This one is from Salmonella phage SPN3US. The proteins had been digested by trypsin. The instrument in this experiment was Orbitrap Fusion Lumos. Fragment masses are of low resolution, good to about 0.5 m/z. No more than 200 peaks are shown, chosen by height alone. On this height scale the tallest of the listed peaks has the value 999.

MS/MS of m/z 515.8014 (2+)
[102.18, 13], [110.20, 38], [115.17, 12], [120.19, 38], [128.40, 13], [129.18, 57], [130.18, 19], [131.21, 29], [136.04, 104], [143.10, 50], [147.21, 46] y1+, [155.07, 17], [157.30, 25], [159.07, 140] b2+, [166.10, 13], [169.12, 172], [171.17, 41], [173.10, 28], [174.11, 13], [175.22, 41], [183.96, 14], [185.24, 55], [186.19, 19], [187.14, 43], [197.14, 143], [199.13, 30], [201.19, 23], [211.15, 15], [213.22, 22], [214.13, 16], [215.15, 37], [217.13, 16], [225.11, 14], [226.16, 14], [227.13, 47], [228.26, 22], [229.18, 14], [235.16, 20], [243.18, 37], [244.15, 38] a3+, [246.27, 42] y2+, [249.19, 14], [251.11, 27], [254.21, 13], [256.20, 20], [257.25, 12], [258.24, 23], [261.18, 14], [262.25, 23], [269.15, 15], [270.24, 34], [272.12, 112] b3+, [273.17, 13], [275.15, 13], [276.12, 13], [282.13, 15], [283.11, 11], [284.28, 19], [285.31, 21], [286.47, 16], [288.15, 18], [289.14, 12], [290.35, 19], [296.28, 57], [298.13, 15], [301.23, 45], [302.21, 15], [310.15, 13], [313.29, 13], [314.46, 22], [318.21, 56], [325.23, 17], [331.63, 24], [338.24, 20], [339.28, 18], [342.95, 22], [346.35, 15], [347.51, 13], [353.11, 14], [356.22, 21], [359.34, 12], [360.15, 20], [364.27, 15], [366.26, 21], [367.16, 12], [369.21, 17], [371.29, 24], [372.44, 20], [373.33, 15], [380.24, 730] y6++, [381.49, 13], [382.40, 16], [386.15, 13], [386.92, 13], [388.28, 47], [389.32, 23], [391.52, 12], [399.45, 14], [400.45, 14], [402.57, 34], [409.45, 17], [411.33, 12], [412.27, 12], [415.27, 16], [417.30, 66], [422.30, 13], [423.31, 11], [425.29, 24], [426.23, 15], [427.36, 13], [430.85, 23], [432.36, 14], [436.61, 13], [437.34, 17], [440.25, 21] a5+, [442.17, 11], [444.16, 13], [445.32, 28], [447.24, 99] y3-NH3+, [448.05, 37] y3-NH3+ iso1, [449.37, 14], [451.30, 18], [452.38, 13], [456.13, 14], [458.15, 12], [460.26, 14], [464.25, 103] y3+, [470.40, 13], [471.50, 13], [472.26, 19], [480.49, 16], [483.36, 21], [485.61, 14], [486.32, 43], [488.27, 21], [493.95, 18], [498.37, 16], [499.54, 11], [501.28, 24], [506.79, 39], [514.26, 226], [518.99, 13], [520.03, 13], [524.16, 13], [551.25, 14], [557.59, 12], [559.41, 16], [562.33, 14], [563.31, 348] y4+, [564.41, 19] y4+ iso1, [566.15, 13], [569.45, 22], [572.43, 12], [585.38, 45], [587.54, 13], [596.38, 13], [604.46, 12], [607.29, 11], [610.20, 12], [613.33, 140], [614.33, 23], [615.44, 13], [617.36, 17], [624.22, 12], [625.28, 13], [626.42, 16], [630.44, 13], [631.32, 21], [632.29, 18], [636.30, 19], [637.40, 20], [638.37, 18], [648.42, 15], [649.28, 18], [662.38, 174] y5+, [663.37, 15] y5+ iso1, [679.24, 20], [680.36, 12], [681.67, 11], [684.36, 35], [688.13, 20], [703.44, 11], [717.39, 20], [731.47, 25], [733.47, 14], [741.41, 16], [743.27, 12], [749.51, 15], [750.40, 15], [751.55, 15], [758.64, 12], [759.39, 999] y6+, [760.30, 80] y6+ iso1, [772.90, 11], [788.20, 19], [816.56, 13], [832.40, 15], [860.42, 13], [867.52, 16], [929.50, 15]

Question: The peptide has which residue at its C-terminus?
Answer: The residue is lysine (K).

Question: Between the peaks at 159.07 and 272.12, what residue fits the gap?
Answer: A gap of 113.05 fits leucine or isoleucine (L/I), residue mass 113.08.

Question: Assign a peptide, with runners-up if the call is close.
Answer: TGIPVVW(diox)VK [90%]

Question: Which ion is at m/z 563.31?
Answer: m/z 563.31: y4+, the last 4 residues (VWVK), charge 1+.

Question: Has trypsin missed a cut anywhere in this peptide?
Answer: No site was missed.